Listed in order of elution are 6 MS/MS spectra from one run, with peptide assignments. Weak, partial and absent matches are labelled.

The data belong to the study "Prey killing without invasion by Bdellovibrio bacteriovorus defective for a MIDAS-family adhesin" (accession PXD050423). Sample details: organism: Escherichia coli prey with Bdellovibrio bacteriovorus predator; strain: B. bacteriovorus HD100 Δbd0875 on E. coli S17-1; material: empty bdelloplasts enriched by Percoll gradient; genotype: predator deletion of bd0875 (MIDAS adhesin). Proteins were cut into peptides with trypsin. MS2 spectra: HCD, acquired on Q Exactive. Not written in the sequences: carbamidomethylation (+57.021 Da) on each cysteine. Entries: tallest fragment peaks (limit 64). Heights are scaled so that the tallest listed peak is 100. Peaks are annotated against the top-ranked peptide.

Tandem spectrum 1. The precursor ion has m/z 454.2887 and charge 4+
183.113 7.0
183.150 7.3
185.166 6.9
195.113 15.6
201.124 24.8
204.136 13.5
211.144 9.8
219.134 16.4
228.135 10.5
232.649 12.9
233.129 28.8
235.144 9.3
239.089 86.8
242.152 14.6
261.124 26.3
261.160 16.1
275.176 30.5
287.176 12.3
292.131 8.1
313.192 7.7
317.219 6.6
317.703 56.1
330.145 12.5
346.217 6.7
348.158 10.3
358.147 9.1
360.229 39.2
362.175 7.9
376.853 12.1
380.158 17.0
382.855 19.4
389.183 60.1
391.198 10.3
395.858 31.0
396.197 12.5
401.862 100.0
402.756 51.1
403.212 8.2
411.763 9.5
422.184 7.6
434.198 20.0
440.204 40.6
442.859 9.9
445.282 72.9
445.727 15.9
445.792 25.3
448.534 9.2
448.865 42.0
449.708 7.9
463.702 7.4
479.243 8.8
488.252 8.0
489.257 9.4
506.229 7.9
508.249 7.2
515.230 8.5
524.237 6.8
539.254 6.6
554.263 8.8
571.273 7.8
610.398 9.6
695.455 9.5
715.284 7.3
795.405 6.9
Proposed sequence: none found

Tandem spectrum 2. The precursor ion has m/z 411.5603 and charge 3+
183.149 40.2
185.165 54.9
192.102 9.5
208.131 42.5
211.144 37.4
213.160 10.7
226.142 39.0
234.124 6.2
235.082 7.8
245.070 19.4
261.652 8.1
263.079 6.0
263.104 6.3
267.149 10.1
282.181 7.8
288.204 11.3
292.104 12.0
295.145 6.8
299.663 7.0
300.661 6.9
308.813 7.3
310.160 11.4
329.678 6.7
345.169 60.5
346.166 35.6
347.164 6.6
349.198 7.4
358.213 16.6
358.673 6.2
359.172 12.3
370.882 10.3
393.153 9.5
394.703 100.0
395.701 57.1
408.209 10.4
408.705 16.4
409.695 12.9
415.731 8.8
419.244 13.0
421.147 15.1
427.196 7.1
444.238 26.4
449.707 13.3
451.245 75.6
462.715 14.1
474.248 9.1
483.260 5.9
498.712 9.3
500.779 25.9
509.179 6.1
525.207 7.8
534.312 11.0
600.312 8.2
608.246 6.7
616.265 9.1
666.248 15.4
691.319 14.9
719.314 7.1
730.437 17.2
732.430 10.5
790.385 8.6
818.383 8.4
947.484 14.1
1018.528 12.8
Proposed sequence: unassigned

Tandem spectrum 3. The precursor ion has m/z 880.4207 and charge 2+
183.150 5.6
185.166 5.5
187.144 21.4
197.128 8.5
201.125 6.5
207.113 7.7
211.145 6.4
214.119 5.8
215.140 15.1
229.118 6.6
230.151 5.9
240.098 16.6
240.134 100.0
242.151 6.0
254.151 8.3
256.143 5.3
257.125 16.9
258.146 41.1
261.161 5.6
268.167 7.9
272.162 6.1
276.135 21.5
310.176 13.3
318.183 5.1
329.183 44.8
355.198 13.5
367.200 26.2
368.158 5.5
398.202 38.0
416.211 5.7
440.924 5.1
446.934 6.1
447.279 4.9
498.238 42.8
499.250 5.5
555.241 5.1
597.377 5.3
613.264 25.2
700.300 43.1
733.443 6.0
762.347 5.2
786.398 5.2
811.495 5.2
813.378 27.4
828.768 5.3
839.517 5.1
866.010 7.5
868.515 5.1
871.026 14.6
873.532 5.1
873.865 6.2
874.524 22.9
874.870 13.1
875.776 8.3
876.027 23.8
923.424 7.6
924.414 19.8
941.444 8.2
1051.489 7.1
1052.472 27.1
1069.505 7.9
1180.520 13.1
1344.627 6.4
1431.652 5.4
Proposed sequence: unknown

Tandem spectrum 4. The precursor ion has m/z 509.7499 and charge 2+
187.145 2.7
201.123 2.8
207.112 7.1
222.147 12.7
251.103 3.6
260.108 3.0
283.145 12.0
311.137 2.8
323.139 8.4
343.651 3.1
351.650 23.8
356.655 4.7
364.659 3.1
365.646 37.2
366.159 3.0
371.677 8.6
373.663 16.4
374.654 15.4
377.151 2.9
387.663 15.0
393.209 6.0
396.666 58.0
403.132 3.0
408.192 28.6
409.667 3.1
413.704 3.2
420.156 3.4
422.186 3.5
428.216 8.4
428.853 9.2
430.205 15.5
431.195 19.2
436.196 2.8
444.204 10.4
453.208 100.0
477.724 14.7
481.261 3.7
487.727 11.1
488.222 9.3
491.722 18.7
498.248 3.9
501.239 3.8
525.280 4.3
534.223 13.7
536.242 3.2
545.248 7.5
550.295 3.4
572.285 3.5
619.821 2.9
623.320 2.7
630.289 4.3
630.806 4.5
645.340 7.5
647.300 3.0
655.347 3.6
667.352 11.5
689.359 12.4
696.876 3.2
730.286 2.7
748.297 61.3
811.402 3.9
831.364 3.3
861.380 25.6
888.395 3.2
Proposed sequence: no peptide assigned

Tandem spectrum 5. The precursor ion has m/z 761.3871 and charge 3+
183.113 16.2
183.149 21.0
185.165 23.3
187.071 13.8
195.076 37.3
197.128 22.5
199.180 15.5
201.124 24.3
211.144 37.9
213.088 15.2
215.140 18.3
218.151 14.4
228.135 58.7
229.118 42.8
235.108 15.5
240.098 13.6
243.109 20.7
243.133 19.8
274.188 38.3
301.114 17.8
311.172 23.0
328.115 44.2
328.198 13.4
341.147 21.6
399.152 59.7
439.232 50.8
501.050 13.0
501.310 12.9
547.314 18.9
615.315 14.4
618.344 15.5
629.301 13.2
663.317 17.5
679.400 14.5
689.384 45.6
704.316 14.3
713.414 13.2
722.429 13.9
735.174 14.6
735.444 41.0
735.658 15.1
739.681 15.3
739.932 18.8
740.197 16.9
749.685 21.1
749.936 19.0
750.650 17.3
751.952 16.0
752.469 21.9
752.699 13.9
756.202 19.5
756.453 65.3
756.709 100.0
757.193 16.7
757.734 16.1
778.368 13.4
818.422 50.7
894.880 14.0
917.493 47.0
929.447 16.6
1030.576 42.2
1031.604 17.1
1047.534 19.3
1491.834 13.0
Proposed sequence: no confident match

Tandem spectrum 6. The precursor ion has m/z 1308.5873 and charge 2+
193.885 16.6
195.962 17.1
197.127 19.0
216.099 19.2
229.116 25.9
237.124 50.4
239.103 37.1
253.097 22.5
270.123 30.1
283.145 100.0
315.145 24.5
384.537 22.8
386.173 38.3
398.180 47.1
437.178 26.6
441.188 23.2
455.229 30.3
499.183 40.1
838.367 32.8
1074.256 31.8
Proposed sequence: unassigned